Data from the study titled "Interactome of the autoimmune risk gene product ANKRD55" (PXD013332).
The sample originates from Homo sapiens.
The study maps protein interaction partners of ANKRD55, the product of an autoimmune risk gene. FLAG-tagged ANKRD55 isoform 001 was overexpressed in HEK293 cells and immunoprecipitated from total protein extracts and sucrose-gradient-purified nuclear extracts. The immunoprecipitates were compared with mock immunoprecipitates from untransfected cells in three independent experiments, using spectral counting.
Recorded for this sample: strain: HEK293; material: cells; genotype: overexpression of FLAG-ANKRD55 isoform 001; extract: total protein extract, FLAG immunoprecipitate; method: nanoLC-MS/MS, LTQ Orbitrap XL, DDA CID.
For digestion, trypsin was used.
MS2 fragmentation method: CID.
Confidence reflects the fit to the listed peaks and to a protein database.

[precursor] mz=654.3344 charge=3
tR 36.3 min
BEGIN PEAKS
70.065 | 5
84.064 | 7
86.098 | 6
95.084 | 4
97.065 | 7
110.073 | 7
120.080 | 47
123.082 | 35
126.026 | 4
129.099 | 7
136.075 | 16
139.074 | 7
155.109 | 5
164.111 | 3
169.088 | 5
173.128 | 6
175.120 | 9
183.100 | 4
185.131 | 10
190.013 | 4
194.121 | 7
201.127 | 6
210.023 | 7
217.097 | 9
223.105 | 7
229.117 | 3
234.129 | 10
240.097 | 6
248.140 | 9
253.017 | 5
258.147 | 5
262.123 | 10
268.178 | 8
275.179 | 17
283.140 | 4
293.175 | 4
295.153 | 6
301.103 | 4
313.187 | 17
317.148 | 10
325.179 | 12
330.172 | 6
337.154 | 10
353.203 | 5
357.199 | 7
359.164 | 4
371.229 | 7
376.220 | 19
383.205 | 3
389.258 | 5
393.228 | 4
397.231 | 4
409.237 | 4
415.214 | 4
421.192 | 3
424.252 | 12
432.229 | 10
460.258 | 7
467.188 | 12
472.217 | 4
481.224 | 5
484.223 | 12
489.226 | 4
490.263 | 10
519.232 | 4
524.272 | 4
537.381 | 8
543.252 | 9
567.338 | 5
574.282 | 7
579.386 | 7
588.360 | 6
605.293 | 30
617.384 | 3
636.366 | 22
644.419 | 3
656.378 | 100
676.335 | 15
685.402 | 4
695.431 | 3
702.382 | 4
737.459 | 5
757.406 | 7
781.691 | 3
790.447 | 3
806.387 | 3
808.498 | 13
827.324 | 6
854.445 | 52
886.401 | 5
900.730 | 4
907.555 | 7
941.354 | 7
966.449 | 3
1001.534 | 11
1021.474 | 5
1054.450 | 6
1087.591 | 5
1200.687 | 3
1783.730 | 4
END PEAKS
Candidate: ISLGLPVGAVINC(triox)ADNTGAK
Match confidence: probable, 90%
PTMs: trioxidation on C13
Theoretical neutral mass: 1959.9935 Da
Error: -6.2 ppm
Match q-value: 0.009
Source protein: Large ribosomal subunit protein uL14 (RPL23, P62829)
Protein's organism: Homo sapiens
Neutral mass: 1959.981 Da
Explained peaks: 376.220 y4; 490.263 y5; 605.293 y6; 676.335 y7; 827.324 y8; 941.354 y9; 1054.450 y10; 201.127 b2; 371.229 b4; 737.459 b8; 808.498 b9; 907.555 b10; 258.147 y3-NH3; 173.128 a2; 70.065 P immonium; 86.098 L/I immonium